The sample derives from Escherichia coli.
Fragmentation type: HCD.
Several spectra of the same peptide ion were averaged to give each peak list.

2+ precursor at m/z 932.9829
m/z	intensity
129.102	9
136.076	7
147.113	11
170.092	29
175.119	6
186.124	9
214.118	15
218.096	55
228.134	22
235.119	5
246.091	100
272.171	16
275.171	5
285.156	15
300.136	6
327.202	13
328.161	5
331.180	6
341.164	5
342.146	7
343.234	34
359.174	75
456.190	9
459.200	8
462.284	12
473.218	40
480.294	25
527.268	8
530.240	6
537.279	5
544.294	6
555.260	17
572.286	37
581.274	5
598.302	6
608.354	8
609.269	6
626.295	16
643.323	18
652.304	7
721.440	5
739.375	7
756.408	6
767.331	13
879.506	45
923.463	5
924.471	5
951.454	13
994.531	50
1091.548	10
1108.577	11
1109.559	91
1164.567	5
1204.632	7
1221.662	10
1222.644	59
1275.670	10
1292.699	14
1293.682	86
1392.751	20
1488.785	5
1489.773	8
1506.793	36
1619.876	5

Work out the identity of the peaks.
147.113 -> y1 +K; 343.234 -> y3 +PV; 480.294 -> y4 +H; 608.354 -> y5 +Q; 721.440 -> y6 +L; 879.506 -> y8 +GT; 994.531 -> y9 +N[Deamidated]; 1109.559 -> y10 +N[Deamidated]; 1222.644 -> y11 +L; 1293.682 -> y12 +A; 1392.751 -> y13 +V; 1506.793 -> y14 +N; 1619.876 -> y15 +I; 246.091 -> b2 +NM; 359.174 -> b3 +I; 473.218 -> b4 +N; 572.286 -> b5 +V; 643.323 -> b6 +A; 756.408 -> b7 +L; 129.102 -> y1-H2O; 462.284 -> y4-H2O; 1091.548 -> y10-H2O; 1204.632 -> y11-H2O; 1275.670 -> y12-H2O; 1488.785 -> y14-H2O; 1489.773 -> y14-NH3; 341.164 -> b3-H2O; 342.146 -> b3-NH3; 456.190 -> b4-NH3; 555.260 -> b5-NH3; 626.295 -> b6-NH3; 739.375 -> b7-NH3; 218.096 -> a2; 331.180 -> a3; 544.294 -> a5; 924.471 -> prec-NH3++; 186.124 -> int. NV-CO; 214.118 -> int. NV; 228.134 -> int. IN; 235.119 -> int. HP; 285.156 -> int. NVA; 327.202 -> int. INV

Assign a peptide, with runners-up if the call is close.
NMINVALN[Deamidated]N[Deamidated]GTLQHPVK
Confidence in the match: 99%

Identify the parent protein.
Small ribosomal subunit protein uS5 (rpsE, P0A7W1), residues 70 to 86.